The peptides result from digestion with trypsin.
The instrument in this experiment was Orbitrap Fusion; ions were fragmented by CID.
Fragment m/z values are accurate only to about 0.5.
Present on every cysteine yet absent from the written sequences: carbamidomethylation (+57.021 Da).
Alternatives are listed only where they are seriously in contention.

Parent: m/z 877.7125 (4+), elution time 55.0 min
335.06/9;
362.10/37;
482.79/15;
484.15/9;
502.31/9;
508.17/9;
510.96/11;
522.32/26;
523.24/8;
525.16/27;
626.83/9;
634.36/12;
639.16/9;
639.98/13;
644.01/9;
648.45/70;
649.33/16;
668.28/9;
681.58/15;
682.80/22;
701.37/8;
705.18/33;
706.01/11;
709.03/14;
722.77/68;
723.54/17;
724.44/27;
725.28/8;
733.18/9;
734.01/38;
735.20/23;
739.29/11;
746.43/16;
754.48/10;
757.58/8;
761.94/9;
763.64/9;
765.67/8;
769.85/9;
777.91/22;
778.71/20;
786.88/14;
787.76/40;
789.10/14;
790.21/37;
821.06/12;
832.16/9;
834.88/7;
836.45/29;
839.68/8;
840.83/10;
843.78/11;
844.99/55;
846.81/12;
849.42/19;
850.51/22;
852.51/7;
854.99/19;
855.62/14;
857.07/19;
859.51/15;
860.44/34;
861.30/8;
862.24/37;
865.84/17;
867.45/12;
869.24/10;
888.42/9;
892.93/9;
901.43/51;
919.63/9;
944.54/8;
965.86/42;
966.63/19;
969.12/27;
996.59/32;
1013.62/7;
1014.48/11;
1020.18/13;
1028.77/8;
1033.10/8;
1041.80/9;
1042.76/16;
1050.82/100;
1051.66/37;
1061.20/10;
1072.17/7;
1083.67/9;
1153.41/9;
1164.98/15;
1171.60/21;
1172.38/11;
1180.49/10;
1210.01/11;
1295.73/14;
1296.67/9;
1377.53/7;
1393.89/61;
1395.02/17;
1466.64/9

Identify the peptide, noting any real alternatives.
{"HRLDEALETDDIGLELDEPVRPAAEPTPRPR": "99%"}

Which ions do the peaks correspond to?
  1050.82 y19^2+
  648.45 b11^2+
  1393.89 y25^2+
  901.43 y16^2+
  965.86 y17^2+
  362.10 b6^2+ or y6^2+
  790.21 b14^2+
  705.18 b12^2+
  996.59 y27^3+
  522.32 b4
  1164.98 y21^2+
  482.79 b8^2+
  1295.73 b11
  634.36 b5-17
  1180.49 b10
  1296.67 b11 M+1
  1033.10 b18^2+
  523.24 b4 M+1
  852.51 y7

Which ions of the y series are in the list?
y7, y16, y17, y19, y21, y25 and y27.